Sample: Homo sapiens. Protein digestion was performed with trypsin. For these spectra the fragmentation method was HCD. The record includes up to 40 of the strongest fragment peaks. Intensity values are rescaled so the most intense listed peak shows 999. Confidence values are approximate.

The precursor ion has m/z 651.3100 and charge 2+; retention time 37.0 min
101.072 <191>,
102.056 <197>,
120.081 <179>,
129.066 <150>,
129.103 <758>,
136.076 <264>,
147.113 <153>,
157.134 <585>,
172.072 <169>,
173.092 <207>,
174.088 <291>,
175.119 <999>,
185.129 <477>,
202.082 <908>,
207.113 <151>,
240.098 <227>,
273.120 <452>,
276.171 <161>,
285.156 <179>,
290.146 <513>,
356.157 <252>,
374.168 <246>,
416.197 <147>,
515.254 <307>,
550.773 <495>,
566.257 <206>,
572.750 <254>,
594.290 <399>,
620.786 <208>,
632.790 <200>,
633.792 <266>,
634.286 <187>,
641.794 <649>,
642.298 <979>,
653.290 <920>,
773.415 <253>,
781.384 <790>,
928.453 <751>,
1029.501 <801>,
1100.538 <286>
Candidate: NSATFKSFEDR (high, 99%)
Mods: none
Elemental formula: C56H84N16O20
Calculated monoisotopic mass: 1300.6048 Da
Explained intensity: 59%
Stretches of unproven order: F8-E9
Peak annotations:
immonium E: 102.056
immonium F: 120.081
internal AT: 173.092
a2+: 174.088
y1+: 175.119
b2+: 202.082
b3+: 273.120
internal FK: 276.171
y2+: 290.146
b4-H2O+: 356.157
b4+: 374.168
y8++: 515.254
y9++: 550.773
y4+: 566.257
y10++: 594.290
y5+: 653.290
y6+: 781.384
y7+: 928.453
y8+: 1029.501
y9+: 1100.538